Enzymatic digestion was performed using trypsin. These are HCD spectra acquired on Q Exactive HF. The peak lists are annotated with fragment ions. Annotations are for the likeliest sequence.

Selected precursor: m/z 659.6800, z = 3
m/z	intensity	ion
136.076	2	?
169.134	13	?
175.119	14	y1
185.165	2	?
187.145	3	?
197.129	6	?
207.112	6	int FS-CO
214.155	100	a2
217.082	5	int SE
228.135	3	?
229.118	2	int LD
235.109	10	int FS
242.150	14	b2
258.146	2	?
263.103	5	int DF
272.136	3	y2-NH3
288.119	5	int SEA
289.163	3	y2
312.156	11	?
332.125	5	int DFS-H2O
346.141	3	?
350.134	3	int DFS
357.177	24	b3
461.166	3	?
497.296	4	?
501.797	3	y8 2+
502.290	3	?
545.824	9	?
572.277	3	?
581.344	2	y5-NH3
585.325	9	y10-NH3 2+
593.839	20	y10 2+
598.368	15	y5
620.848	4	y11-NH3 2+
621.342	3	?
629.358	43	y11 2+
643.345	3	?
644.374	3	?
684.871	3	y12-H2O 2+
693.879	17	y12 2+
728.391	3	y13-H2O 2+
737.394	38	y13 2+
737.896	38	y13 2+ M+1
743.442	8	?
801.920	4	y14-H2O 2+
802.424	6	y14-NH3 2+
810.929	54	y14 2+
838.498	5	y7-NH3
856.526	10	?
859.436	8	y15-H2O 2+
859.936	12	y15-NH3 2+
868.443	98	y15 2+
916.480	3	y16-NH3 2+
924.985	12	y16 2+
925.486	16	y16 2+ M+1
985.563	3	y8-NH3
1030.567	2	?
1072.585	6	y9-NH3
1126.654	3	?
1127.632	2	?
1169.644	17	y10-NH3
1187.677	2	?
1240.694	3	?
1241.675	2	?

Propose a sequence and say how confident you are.
[Carbamidomethyl]-ALDFSEAPSFTRPLVNR [85%]

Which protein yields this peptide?
Myosin-binding protein C, cardiac-type (A0A8D1JYK6), residues 1359 to 1375 (not unique: other genes encoding it, 26).

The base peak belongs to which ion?
m/z: 214.155 | Ion: a2 | Description: the first 2 residues (AL), charge 1+, minus CO

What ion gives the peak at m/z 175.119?
That's y1 at m/z 175.119, in other words the last residue (R), charge 1+.